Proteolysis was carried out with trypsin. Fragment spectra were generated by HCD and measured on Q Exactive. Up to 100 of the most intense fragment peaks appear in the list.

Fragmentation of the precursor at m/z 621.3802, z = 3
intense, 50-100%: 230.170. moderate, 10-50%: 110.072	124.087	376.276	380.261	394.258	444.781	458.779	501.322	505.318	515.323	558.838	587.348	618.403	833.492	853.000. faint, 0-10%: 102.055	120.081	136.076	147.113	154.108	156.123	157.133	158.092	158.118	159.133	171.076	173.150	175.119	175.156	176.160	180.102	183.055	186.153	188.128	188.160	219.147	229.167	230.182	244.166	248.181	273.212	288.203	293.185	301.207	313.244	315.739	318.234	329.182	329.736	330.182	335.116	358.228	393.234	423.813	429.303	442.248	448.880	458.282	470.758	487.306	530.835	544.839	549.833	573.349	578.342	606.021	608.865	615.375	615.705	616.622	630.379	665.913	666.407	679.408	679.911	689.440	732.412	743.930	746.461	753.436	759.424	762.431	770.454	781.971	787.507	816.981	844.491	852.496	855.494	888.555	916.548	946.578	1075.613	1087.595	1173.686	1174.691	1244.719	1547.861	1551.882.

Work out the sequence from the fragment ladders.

Precursor record: m/z 621.3802 | charge 3+ | neutral mass 1861.119 Da.

y ladder (C-terminus first), start = water + proton (19.018):
y1 376.276: +357.258 = K(+229.16)
y2 505.318: +129.042 = E
y3 618.403: +113.085 = L/I
y4 689.440: +71.037 = A
y5 746.461: +57.021 = G
y6 833.492: +87.031 = S
y7 946.578: +113.086 = L/I
y8 1075.613: +129.035 = E
Going from the last y ion to the whole peptide (MH+): 786.51 = a gap of unknown composition

b series, N-terminal residue first, counted from a proton (1.007):
b1 301.207: +300.200 = A with the terminal +229.16
b3 787.507: +486.300 = a mass that would fit E + K(+229.16)
b4 916.548: +129.041 = E
b? 1173.686: +257.138 = a mass that would fit R + T
b? 1244.719: +71.033 = A
Going from the last b ion to the whole peptide (MH+ minus water): 599.40 = a gap of unknown composition

Combined: [TMT6plex]-A{486.300}ELSGALEK[TMT6plex]. These steps give only the mass of each gap. L = Leu or Ile.

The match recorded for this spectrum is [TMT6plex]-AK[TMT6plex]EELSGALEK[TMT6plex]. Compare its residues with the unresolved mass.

- K[TMT6plex]E: calculated 486.300, observed 486.300
Its calculated mass is 1861.113 Da, and the precursor gives 1861.119.

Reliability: 99%
Annotation: intact tag at 230.170 | y1 at 376.276 | b4++ at 458.779 | b7++ at 587.348 | y2 at 505.318 | y6 at 833.492 | y3 at 618.403 | b3++ at 394.258 | b5++ at 515.323 | b6++ at 558.838 | y2-H2O at 487.306 | y5 at 746.461 | b1 at 301.207 | y4 at 689.440 | p-NH3+++ at 615.705 | y7 at 946.578 | b4 at 916.548 | b9++ 13C at 679.911 | b10++ at 743.930 | a1 at 273.212 | imm E at 102.055 | b2++ at 329.736 | b9++ at 679.408 | b7-H2O++ at 578.342 | b6-H2O++ at 549.833 | b3 at 787.507 | p-H2O+++ at 615.375 | b8 at 1244.719 | y8 at 1075.613 | b7 13C at 1174.691 | int. LSGA at 329.182 | b7 at 1173.686 | a4 at 888.555